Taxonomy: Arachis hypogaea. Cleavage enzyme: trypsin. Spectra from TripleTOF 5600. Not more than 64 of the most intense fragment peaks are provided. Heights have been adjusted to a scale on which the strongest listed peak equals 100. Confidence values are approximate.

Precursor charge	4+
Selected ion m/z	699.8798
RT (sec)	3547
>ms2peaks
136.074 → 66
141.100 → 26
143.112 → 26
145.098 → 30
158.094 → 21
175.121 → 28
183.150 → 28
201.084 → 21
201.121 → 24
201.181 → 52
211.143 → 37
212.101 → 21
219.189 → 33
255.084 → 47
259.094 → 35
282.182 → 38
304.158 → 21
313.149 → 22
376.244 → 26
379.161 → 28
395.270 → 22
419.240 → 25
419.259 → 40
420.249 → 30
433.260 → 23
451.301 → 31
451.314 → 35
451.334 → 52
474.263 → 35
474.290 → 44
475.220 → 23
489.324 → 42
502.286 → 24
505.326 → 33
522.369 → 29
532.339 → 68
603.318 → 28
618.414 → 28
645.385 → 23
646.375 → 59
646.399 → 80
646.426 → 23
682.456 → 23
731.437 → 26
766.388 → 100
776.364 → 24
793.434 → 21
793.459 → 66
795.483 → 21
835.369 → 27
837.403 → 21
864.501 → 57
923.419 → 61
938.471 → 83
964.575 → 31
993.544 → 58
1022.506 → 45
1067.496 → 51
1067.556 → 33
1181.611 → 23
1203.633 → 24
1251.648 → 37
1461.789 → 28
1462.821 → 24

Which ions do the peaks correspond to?
y1+ (175.121), y2+ (304.158), y4+ (474.263), y5+ (603.318), y6+ (766.388), y7+ (837.403), y8+ (938.471), y9+ (1067.496), y11+ (1251.648), y13+ (1461.789), b1+ (419.259), b2+ (532.339), b3+ (646.375), b4+ (793.459), b5+ (864.501), b6+ (993.544), y1-NH3+ (158.094), y20-NH3++ (1067.556), int PLA (282.182), int LPLA (395.270), immonium Y (136.074)

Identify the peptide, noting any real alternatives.
[iTRAQ8plex]-NLNFAEAASLPLAIETAYEGLER, very high, 99%

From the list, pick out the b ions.
b1, b2, b3, b4, b5 and b6.